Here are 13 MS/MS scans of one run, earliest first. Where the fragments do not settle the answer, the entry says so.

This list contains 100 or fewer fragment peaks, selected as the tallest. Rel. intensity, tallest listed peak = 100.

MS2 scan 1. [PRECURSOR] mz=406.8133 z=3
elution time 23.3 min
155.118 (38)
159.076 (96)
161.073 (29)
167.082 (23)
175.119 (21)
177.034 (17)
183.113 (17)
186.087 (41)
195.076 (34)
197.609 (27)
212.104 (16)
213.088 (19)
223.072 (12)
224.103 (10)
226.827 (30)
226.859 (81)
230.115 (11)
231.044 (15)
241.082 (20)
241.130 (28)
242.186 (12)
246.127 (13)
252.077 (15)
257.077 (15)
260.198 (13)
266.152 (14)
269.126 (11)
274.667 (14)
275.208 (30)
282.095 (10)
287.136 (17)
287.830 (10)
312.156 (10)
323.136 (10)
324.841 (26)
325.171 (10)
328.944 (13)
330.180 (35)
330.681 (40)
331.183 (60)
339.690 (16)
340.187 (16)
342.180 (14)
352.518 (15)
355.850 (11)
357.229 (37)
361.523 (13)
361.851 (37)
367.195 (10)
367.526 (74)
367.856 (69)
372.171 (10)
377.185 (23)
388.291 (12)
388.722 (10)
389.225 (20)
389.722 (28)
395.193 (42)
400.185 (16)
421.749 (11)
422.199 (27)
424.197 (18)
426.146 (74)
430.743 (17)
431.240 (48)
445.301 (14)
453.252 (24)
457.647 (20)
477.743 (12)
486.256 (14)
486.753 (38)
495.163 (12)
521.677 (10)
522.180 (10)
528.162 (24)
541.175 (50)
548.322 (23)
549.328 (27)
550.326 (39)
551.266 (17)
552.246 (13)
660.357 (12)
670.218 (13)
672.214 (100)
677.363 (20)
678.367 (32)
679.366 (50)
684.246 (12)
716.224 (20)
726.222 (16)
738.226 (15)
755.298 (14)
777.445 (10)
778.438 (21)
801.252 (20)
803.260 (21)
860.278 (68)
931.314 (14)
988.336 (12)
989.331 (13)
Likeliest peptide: TGAGMMDC[Glutathione]K
Conf.: very low
Neutral mass: 1217.418 Da
Identified fragments:
670.218 y3
801.252 y4
495.163 y6^2
159.076 b2
230.115 b3
287.136 b4
457.647 y5-H2O^2
521.677 y7-H2O^2
212.104 b3-H2O
269.126 b4-H2O
522.180 y7-H2O^2 M+1

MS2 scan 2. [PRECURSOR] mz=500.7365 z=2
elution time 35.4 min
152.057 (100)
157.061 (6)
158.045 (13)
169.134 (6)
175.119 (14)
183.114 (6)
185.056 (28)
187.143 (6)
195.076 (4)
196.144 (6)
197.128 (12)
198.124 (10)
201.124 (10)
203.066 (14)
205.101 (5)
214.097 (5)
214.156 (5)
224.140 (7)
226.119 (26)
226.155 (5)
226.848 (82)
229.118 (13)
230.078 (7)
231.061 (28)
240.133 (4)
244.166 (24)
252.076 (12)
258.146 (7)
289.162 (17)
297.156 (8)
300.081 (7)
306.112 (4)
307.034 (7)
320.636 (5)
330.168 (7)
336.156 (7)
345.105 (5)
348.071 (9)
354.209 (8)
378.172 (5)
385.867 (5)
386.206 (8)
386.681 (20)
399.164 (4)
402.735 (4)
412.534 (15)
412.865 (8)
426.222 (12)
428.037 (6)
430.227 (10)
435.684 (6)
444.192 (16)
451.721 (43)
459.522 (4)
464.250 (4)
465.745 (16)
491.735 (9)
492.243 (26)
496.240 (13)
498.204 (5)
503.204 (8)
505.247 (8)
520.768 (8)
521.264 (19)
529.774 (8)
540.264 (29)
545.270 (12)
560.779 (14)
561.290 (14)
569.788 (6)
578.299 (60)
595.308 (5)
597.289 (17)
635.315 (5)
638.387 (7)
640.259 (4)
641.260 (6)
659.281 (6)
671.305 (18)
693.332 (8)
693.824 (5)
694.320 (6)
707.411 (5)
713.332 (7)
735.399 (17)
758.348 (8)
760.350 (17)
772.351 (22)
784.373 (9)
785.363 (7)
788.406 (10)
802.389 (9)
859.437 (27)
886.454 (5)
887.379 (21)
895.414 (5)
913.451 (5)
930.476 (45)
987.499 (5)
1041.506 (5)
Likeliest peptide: LDTMNHGGR
Conf.: high
Chemical formula: C39H65N15O14S; Calculated monoisotopic mass: 999.4556 Da; Share of listed intensity explained: 18%; Taxon: Escherichia coli; Neutral mass: 999.458 Da
Identified fragments:
175.119 y1
289.162 y3
426.222 y4
540.264 y5
671.305 y6
336.156 y6^2
772.351 y7
386.681 y7^2
887.379 y8
444.192 y8^2
229.118 b2
330.168 b3
205.101 y4-NH3^2
378.172 y7-NH3^2
435.684 y8-NH3^2
201.124 a2
491.735 precursor-H2O^2

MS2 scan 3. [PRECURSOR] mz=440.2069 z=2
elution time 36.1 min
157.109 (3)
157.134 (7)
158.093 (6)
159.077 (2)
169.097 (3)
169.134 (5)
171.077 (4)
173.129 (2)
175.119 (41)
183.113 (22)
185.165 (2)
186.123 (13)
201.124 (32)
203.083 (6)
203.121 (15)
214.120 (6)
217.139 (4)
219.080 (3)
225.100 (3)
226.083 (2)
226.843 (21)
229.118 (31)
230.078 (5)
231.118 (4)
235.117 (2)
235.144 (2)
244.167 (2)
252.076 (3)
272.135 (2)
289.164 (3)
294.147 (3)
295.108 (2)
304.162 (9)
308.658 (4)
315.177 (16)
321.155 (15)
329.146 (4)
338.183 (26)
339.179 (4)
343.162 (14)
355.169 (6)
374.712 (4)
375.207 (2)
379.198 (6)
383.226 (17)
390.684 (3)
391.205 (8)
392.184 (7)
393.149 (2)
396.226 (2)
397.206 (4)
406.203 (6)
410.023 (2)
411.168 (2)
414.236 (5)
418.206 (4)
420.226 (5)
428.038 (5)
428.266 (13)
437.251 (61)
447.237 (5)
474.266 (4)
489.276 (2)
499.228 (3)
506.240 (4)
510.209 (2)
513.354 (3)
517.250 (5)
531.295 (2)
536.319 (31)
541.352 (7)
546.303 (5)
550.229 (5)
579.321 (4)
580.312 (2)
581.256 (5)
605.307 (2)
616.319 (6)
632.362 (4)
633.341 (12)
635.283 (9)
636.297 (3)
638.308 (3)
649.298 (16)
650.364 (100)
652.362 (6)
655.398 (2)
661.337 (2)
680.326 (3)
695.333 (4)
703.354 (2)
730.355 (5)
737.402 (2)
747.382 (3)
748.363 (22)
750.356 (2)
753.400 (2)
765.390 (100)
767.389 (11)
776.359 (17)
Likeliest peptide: MVVMDER
Conf.: medium
Neutral mass: 878.399 Da
Identified fragments:
175.119 y1
304.162 y2
550.229 y4
649.298 y5
748.363 y6
231.118 b2
157.109 y1-H2O
158.093 y1-NH3
730.355 y6-H2O
203.121 a2

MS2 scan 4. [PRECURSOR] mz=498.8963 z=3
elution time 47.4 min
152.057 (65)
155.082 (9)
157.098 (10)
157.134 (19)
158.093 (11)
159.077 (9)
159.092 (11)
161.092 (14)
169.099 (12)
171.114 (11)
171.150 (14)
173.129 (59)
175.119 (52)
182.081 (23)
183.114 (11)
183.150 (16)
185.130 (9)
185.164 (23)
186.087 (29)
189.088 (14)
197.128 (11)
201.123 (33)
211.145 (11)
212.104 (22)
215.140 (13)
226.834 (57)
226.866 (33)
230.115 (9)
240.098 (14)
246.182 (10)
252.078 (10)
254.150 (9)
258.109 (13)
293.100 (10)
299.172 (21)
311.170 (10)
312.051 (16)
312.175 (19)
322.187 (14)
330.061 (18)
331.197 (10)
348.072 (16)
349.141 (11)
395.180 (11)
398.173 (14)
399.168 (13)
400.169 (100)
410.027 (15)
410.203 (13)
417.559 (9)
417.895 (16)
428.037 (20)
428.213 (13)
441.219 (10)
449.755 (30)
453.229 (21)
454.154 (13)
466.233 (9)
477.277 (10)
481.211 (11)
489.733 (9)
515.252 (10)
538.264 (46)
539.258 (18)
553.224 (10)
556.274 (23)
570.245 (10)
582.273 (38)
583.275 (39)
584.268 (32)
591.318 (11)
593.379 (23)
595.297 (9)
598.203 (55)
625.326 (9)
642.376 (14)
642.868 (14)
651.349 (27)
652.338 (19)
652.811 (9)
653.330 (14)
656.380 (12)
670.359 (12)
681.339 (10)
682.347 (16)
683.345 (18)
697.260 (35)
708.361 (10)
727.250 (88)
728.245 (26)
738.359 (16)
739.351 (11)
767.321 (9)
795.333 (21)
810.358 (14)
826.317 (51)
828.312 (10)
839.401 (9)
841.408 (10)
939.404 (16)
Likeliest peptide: QEIGQIVGC[Glutathione]SR
Conf.: fairly high
Chemical formula: C58H99N19O23S2; Calculated monoisotopic mass: 1493.6603 Da; Share of listed intensity explained: 21%; Taxon: Escherichia coli; Neutral mass: 1493.667 Da
Identified fragments:
175.119 y1
727.250 y4
826.317 y5
939.404 y6
258.109 b2
428.213 b4
556.274 b5
158.093 y1-NH3
240.098 b2-H2O
410.203 b4-H2O
538.264 b5-H2O
651.349 b6-H2O
652.338 b6-NH3
230.115 a2
299.172 internal IGQ

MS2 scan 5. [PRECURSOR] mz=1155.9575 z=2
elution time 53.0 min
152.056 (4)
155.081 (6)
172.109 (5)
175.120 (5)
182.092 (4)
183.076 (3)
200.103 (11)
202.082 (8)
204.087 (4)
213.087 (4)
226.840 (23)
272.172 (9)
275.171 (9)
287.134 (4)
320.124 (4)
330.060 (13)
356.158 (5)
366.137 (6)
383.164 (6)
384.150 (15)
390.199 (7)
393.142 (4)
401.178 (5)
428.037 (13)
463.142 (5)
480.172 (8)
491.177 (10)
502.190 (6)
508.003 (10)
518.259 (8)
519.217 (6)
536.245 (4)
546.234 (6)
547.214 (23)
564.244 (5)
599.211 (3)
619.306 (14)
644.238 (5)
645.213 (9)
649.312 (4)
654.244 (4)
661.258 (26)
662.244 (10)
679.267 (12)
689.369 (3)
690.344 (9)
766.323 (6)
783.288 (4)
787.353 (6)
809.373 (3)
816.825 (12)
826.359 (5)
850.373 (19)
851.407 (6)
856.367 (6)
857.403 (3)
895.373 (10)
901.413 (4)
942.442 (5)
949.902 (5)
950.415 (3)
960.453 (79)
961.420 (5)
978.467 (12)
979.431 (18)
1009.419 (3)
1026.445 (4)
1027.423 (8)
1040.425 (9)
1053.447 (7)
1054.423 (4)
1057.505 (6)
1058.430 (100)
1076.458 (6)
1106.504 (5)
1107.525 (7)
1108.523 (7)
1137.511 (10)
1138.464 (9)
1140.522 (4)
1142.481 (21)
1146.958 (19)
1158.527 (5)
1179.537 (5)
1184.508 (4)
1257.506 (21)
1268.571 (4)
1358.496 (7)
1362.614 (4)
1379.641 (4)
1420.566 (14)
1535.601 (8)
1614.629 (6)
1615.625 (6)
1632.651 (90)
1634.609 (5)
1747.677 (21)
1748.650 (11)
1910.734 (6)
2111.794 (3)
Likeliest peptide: QASNYDPDYDYEC[Carbamidomethyl]ATQDGAK
Conf.: high
Chemical formula: C96H135N25O40S; Calculated monoisotopic mass: 2309.9019 Da; Share of listed intensity explained: 49%; Taxon: Escherichia coli; Neutral mass: 2309.900 Da
Identified fragments:
275.171 y3
390.199 y4
518.259 y5
619.306 y6
690.344 y7
850.373 y8
979.431 y9
1142.481 y10
1257.506 y11
1420.566 y12
1535.601 y13
1632.651 y14
816.825 y14^2
1747.677 y15
1910.734 y16
2111.794 y18
200.103 b2
287.134 b3
401.178 b4
564.244 b5
679.267 b6
1054.423 b9
961.420 y9-H2O
1614.629 y14-H2O
1615.625 y14-NH3
182.092 b2-H2O
183.076 b2-NH3
383.164 b4-H2O
384.150 b4-NH3
546.234 b5-H2O
547.214 b5-NH3
661.258 b6-H2O
662.244 b6-NH3
172.109 a2
536.245 a5
1146.958 precursor-H2O^2
202.082 internal SN
213.087 internal DP
393.142 internal NYD
480.172 internal SNYD
491.177 internal YDPD
654.244 internal PDYDY
783.288 internal PDYDYE

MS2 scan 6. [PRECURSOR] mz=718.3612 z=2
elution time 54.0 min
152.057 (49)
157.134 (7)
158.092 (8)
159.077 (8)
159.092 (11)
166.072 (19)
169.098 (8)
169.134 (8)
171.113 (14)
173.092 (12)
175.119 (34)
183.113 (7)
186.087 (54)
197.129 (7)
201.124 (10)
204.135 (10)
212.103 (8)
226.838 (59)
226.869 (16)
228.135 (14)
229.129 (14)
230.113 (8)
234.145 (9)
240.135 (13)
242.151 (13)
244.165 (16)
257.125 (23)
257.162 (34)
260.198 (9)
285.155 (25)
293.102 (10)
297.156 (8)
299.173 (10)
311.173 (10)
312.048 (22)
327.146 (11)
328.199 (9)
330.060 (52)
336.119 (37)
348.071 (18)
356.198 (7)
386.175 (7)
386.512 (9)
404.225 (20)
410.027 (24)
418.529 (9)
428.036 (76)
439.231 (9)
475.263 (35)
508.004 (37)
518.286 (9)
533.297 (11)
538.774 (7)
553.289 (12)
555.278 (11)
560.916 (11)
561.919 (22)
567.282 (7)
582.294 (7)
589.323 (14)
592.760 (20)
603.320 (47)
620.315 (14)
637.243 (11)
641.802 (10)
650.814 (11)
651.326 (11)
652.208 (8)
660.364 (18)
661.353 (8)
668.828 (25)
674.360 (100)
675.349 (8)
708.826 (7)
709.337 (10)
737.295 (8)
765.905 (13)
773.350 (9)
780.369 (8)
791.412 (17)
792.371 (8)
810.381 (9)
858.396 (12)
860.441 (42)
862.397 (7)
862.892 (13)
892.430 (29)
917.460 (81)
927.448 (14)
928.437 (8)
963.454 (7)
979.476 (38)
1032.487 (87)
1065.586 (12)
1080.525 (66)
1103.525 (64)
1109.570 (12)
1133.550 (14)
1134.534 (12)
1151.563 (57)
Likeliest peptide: GGAVATSTMAAEEIK
Conf.: high
Chemical formula: C59H102N16O23S; Calculated monoisotopic mass: 1434.7024 Da; Share of listed intensity explained: 22%; Taxon: Escherichia coli; Neutral mass: 1434.708 Da
Identified fragments:
260.198 y2
518.286 y4
589.323 y5
660.364 y6
791.412 y7
892.430 y8
979.476 y9
1080.525 y10
1151.563 y11
186.087 b3
285.155 b4
356.198 b5
1133.550 y11-H2O
1134.534 y11-NH3
567.282 y11-H2O^2
439.231 b6-H2O
158.092 a3
257.162 a4
328.199 a5

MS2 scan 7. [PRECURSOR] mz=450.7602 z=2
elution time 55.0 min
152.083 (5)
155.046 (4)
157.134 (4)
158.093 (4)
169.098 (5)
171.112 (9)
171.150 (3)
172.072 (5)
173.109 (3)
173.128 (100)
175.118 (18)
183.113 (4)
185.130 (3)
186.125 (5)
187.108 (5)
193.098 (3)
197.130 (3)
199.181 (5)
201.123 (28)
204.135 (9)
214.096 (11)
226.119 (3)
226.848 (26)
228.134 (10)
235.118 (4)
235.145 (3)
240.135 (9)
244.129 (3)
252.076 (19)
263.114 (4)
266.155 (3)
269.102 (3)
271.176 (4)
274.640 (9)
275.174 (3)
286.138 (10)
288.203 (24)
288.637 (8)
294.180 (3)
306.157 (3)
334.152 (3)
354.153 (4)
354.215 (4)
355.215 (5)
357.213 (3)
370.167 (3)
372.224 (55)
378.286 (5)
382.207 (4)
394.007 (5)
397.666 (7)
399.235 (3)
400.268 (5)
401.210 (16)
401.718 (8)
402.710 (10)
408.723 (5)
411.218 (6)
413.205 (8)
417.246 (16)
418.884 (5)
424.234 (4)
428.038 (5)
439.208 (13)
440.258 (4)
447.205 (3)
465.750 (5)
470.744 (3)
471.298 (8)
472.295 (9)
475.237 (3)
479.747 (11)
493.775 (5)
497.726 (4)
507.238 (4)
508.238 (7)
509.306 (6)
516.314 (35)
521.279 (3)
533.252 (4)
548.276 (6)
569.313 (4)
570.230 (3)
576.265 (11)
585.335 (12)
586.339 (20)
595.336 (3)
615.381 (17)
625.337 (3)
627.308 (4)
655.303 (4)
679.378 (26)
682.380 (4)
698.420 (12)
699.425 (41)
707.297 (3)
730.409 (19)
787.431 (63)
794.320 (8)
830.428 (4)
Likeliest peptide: IGDVVEIR
Conf.: high
Chemical formula: C39H69N11O13; Calculated monoisotopic mass: 899.5076 Da; Share of listed intensity explained: 23%; Taxon: Escherichia coli; Neutral mass: 899.506 Da
Identified fragments:
175.118 y1
288.203 y2
417.246 y3
516.314 y4
615.381 y5
730.409 y6
787.431 y7
171.112 b2
286.138 b3
158.093 y1-NH3
271.176 y2-NH3
399.235 y3-H2O

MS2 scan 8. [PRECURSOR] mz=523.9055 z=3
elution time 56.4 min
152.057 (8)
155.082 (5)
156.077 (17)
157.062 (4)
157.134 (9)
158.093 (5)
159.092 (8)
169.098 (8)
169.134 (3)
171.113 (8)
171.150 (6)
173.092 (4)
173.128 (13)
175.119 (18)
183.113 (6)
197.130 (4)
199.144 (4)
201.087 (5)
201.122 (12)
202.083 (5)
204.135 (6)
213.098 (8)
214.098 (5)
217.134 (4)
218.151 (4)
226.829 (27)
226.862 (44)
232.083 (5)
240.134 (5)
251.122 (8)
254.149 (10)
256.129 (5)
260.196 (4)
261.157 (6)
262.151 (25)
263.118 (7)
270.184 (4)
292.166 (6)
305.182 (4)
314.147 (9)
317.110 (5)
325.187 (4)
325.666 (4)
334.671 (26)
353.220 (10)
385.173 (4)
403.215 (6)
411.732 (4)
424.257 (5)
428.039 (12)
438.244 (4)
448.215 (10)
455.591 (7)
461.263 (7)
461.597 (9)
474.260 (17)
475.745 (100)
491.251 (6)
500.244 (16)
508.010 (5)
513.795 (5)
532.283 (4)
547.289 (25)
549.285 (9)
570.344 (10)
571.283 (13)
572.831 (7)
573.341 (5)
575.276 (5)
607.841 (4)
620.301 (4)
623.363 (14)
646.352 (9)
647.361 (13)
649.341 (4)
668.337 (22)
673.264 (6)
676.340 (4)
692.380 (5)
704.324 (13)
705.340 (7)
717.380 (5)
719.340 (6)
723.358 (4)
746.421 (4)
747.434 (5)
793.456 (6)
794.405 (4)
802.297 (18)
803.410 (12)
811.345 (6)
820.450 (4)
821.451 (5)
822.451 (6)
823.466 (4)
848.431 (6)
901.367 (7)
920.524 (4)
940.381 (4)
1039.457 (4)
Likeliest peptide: SNDLTVNC[Glutathione]LTGK
Conf.: very low
Neutral mass: 1568.695 Da
Identified fragments:
204.135 y2
305.182 y3
940.381 y6
1039.457 y7
202.083 b2
317.110 b3
201.122 y4-NH3^2

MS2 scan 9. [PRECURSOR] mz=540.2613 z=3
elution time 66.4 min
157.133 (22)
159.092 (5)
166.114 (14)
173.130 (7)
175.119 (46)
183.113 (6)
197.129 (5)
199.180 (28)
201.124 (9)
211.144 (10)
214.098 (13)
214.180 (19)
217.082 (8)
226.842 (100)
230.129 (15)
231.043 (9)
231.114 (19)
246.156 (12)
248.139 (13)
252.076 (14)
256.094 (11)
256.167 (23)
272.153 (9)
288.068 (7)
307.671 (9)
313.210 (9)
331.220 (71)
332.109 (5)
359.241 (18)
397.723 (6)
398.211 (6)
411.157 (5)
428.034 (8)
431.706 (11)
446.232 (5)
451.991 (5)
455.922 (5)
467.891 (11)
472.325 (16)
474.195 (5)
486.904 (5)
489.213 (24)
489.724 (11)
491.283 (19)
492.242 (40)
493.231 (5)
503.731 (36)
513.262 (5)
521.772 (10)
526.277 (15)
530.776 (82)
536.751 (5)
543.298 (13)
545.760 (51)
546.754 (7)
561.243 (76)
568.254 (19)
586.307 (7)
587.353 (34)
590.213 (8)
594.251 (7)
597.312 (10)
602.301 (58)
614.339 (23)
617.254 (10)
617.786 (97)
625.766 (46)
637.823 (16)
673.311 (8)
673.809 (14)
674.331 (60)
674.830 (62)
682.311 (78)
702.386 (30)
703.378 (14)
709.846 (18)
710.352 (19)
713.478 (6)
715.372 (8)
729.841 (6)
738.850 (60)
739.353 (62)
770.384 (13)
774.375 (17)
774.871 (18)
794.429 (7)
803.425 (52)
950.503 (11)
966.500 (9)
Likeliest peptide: AALIDC[Glutathione]LAPDRR
Conf.: fairly high
Chemical formula: C65H111N21O23S2; Calculated monoisotopic mass: 1617.7603 Da; Share of listed intensity explained: 29%; Taxon: Escherichia coli; Neutral mass: 1617.762 Da
Identified fragments:
175.119 y1
331.220 y2
166.114 y2^2
543.298 y4
272.153 y4^2
614.339 y5
307.671 y5^2
568.254 y7^2
625.766 y8^2
682.311 y9^2
738.850 y10^2
774.375 y11^2
256.167 b3
313.210 y2-H2O
526.277 y4-NH3
597.312 y5-NH3
617.254 y8-NH3^2
673.311 y9-H2O^2
729.841 y10-H2O^2
739.353 y10^2 M+1
774.871 y11^2 M+1

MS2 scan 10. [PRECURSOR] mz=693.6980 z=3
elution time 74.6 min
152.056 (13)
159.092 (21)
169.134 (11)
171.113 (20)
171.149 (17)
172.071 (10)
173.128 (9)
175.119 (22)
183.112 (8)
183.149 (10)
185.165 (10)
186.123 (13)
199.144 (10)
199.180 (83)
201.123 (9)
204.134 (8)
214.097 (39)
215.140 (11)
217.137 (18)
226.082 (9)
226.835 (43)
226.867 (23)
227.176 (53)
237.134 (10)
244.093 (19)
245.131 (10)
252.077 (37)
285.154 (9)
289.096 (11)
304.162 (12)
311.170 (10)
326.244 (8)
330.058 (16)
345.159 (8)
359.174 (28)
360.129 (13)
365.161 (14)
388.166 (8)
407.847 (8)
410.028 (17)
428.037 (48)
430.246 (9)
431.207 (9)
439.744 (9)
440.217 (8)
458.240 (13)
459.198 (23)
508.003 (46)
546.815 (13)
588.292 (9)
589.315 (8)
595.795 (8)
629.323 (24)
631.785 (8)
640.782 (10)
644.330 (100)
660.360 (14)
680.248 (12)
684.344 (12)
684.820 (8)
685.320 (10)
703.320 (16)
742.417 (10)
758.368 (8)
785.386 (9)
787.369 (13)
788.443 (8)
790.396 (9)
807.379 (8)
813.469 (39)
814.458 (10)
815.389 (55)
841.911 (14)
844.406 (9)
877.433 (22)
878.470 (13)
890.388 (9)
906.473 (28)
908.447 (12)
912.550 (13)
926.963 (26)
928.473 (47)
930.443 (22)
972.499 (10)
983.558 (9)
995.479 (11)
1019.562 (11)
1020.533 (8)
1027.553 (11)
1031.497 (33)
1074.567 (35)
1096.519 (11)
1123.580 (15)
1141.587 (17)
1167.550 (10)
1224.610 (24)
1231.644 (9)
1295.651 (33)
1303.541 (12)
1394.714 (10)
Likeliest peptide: none found
Neutral mass: 2078.072 Da

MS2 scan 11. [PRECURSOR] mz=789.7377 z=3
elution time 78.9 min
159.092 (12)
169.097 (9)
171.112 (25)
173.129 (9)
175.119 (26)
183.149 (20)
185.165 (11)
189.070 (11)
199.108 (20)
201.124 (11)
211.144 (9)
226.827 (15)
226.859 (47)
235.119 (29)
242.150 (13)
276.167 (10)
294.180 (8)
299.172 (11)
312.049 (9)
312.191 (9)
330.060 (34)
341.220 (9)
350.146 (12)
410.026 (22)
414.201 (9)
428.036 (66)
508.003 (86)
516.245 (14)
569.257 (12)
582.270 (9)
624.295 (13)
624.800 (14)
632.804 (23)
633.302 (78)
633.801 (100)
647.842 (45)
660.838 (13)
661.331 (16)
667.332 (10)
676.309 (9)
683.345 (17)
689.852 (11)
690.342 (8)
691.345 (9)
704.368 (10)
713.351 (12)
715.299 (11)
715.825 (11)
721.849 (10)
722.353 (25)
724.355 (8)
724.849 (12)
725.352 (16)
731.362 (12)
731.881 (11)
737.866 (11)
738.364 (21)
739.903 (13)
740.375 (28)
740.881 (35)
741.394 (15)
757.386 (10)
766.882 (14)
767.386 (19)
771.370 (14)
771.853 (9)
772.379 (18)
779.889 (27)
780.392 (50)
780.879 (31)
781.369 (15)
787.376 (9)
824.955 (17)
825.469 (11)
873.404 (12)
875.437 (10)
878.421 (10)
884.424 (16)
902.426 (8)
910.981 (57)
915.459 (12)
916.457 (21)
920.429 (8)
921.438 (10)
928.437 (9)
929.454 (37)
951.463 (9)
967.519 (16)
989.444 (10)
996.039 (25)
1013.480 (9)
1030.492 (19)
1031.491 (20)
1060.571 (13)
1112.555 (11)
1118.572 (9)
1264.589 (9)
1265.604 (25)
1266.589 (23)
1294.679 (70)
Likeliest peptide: MGSTGIGN[Deamidated]GIAIPHGKLEEDTLR
Conf.: high
Chemical formula: C100H167N29O35S; Calculated monoisotopic mass: 2366.1900 Da; Share of listed intensity explained: 18%; Taxon: Escherichia coli; Neutral mass: 2366.191 Da
Identified fragments:
175.119 y1
1060.571 y9
1294.679 y11
647.842 y11^2
739.903 y13^2
824.955 y15^2
910.981 y17^2
967.519 y18^2
996.039 y19^2
1118.572 y22^2
189.070 b2
738.364 b16-NH3^2
1031.491 b21-H2O^2

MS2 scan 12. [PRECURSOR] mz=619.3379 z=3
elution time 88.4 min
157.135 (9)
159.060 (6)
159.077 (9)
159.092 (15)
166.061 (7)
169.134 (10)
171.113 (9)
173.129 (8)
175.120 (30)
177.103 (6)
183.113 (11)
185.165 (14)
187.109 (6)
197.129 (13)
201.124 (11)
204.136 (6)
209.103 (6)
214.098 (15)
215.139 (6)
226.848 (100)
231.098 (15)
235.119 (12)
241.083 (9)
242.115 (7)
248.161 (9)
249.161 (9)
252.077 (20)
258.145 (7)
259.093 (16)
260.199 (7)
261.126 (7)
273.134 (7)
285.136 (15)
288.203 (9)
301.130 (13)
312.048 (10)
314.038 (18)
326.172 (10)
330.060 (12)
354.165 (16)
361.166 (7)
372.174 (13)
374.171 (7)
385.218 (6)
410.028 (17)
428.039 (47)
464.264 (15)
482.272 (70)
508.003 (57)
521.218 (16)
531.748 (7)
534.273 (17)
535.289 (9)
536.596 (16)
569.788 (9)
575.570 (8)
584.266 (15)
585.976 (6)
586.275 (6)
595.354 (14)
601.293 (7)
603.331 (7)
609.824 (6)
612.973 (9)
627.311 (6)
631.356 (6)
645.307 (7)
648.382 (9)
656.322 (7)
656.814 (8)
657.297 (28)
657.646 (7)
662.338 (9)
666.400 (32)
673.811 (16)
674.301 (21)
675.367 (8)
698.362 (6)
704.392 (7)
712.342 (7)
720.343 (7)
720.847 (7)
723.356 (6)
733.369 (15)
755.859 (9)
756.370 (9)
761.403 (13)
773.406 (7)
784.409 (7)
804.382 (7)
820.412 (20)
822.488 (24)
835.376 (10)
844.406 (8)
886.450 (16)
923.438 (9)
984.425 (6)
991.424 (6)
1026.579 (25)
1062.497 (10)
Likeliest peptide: EEIVTTGVGFGVAIPHTK as its M+1 isotope
Conf.: high
Chemical formula: C84H135N21O26; Calculated monoisotopic mass: 1853.9887 Da; Share of listed intensity explained: 23%; Taxon: Escherichia coli; Neutral mass: 1854.992 Da (M+1 peak)
Identified fragments:
248.161 y2
385.218 y3
482.272 y4
595.354 y5
666.400 y6
822.488 y8
1026.579 y10
259.093 b2
372.174 b3
886.450 b9
464.264 y4-H2O
648.382 y6-H2O
241.083 b2-H2O
354.165 b3-H2O
712.342 b7-H2O
231.098 a2
258.145 internal TGV

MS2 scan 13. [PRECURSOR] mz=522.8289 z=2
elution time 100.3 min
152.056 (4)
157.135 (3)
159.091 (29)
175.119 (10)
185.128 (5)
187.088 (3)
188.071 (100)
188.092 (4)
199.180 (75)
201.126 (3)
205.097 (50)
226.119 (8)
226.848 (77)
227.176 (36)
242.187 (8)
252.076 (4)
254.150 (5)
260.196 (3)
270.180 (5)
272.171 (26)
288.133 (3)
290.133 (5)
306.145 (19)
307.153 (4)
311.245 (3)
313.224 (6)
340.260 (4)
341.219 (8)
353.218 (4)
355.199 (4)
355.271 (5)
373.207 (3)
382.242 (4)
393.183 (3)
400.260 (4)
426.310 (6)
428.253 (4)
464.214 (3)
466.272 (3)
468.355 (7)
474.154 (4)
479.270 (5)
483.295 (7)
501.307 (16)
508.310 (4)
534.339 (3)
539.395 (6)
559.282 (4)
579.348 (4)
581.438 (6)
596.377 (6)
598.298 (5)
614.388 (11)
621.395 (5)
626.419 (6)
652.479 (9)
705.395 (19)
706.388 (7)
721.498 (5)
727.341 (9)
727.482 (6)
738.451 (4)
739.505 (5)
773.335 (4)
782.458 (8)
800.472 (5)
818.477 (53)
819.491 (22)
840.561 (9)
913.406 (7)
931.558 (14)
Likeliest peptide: ILIKLASTW
Conf.: high
Chemical formula: C51H85N11O12; Calculated monoisotopic mass: 1043.6379 Da; Share of listed intensity explained: 47%; Neutral mass: 1043.643 Da
Identified fragments:
205.097 y1
306.145 y2
464.214 y4
705.395 y6
818.477 y7
931.558 y8
227.176 b2
340.260 b3
468.355 b4
581.438 b5
652.479 b6
739.505 b7
840.561 b8
187.088 y1-H2O
288.133 y2-H2O
559.282 y5-H2O
800.472 y7-H2O
721.498 b7-H2O
199.180 a2
157.135 internal LA-CO
185.128 internal LA
242.187 internal IK
313.224 internal KLA
355.271 internal LIK
373.207 internal LAST
426.310 internal IKLA
159.091 imm. W

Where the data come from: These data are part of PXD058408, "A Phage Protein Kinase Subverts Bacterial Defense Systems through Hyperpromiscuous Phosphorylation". Taxon: Escherichia coli. The study asks how the T7 phage kinase (T7K, gene 0.7) counteracts bacterial defences, using phosphoproteomics of E. coli infected with wild-type T7 and kinase mutants, other phages, or carrying defence systems. The design includes uninfected controls, kinase knockout and catalytic-dead T7 mutants, time courses, and three biological replicates per infection state. Recorded for this sample: material: cells. For digestion, trypsin was used. MS/MS fragmentation: HCD.